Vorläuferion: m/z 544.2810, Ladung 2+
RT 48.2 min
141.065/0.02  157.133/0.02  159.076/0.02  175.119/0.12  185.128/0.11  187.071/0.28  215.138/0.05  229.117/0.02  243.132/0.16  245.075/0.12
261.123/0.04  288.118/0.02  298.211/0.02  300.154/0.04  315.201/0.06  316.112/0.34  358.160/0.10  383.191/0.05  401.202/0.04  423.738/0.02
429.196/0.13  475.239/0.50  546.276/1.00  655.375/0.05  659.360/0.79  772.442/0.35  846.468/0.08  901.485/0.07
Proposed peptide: AN(deam)ELLAGGWR, probability 0.98
Chemical formula: C48H74N14O15
Calculated mass: 1086.5458 Da
Mass error: +1.5 ppm
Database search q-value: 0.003
Neutral mass: 1086.547 Da
Residues the ladder does not order: A1-N2, G7-W9
What each peak is:
* 175.119 = y1
* 475.239 = y4
* 546.276 = y5
* 659.360 = y6
* 772.442 = y7
* 901.485 = y8
* 187.071 = b2
* 316.112 = b3
* 429.196 = b4
* 159.076 = a2
* 288.118 = a3
* 401.202 = a4
* 157.133 = internal LA-CO
* 185.128 = internal LA
* 215.138 = internal EL-CO
* 243.132 = internal EL
* 245.075 = internal N(deam)E
* 298.211 = internal LLA
* 358.160 = internal N(deam)EL

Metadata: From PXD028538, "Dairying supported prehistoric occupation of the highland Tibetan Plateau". Paleoproteomic study of ancient dental calculus from 40 individuals at archaeological sites across the interior Tibetan Plateau, spanning the late Neolithic to the Imperial period, to trace the onset of dairy consumption. Individuals were grouped by whether they came from arable or non-arable (high-altitude steppe) regions. Extraction blanks and ancient sheep bone positive controls were processed with each of five extraction batches. Conditions of this sample: extract: SP3 protein extraction, tryptic peptides. enzyme=trypsin. Measurements were performed with Q Exactive as the instrument.